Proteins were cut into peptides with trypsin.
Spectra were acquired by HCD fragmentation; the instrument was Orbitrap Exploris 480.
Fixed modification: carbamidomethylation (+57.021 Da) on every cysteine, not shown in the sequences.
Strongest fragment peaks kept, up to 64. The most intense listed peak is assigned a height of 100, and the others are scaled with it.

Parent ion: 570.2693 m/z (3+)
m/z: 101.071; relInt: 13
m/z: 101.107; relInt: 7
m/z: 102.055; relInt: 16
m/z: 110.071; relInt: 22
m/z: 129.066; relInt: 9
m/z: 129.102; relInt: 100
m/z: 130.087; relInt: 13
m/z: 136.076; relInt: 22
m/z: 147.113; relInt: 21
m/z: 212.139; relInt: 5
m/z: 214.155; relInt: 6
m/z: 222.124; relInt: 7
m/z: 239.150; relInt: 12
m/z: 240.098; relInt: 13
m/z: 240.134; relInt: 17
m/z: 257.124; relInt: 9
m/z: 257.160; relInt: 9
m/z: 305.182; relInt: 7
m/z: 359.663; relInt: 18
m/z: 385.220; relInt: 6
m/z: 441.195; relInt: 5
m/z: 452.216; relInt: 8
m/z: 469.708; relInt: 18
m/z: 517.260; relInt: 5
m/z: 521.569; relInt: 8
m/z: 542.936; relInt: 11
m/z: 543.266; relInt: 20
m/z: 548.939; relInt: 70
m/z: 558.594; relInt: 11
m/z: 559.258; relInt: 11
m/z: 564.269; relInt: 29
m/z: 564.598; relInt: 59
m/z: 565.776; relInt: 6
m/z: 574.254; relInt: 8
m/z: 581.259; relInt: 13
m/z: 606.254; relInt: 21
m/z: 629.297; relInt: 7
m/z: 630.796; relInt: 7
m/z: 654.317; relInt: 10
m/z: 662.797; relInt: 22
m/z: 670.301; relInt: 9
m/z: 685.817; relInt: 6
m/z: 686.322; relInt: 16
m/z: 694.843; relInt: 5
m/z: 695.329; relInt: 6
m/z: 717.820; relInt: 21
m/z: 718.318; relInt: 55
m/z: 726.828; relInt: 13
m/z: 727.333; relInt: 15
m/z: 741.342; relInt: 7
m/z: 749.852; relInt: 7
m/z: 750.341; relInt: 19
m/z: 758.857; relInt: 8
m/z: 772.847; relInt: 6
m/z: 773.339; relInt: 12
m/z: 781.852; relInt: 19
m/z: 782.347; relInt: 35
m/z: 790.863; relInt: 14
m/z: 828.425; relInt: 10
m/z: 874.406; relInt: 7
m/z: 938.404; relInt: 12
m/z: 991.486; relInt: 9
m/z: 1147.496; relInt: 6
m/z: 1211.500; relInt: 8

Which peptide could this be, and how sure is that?
KQQLGSEGYHEM[Oxidation]GTK - near certain

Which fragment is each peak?
101.07 = immonium Q, 101.11 = a1, 102.06 = immonium E, 110.07 = immonium H, 129.10 = y1-18, 130.09 = y1-17, 136.08 = immonium Y, 147.11 = y1, 239.15 = b2-18, 240.13 = b2-17, 257.12 = int QQ, 257.16 = b2, 305.18 = y3, 359.66 = y6^2+, 385.22 = b3, 441.20 = y7^2+, 452.22 = y4, 469.71 = y8^2+, 517.26 = y5-64, 548.94 = precursor-64^3+, 564.27 = precursor-18^3+, 564.60 = precursor-17^3+, 574.25 = y11-64^2+, 581.26 = y5, 606.25 = y11^2+, 629.30 = b11^2+, 630.80 = y12-64^2+, 654.32 = y6-64, 662.80 = y12^2+, 717.82 = y13-18^2+, 718.32 = y6, 726.83 = y13^2+, 727.33 = y13^2+ iso1, 758.86 = y14-64^2+, 772.85 = b14-18^2+, 773.34 = b14-17^2+, 781.85 = b14^2+, 782.35 = y14-17^2+, 790.86 = y14^2+, 828.43 = b8, 874.41 = y8-64, 938.40 = y8, 991.49 = b9, 1147.50 = y11-64, 1211.50 = y11

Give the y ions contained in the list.
y1, y3, y4, y5, y6, y7, y8, y11, y12, y13 and y14.

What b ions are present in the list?
b2, b3, b8, b9, b11 and b14.

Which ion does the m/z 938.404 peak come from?
m/z 938.404 corresponds to y8, i.e. the last 8 residues (GYHEMGTK), charge 1+.

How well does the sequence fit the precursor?
The calculated value is m/z 570.2702, and the resulting error is -1.5 ppm.